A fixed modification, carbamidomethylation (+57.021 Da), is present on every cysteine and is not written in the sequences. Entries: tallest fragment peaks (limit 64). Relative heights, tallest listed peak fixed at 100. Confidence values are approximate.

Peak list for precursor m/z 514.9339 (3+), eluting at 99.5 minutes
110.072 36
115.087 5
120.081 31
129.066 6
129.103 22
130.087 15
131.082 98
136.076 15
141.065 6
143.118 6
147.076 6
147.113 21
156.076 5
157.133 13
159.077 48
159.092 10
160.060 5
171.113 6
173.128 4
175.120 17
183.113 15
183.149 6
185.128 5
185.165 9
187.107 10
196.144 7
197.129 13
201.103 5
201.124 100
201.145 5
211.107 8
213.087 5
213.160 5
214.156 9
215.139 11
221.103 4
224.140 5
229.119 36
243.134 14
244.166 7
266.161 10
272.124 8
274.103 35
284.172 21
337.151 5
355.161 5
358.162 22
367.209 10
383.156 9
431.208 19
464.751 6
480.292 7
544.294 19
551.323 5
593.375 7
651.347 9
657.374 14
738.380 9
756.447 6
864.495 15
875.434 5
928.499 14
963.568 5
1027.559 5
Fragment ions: 110.072 [immonium H], 129.103 [y1-H2O], 130.087 [y1-NH3], 131.082 [a2], 141.065 [b2-H2O], 147.113 [y1], 159.077 [b2], 266.161 [y2-H2O], 272.124 [int(VGD)], 274.103 [b3], 284.172 [y2], 358.162 [int(DIE)], 367.209 [y3-CH4SO], 431.208 [y3], 464.751 [y8^2], 480.292 [y4-CH4SO], 544.294 [y4], 593.375 [y5-CH4SO], 657.374 [y5], 756.447 [y6], 864.495 [y8-CH4SO], 928.499 [y8], 963.568 [y9-CH4SO], 1027.559 [y9]
Likeliest peptide: SADIEVGDVIIM[+15.9949]HK, 99%
Mods: oxidation on M12 | Share of listed intensity explained: 51% | Bonds covered: 10 of 13 | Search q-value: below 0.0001 | Taxon: Caenorhabditis elegans | Neutral mass: 1541.780 Da | Order not fixed by the main ion series: S1-A2, I4-E5, G7-D8

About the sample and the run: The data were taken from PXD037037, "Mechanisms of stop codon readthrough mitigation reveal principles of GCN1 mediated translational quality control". Organisms in this study: Caenorhabditis elegans and Homo sapiens. The protease used was trypsin. Acquisition details: instrument Q Exactive HF, fragmentation HCD.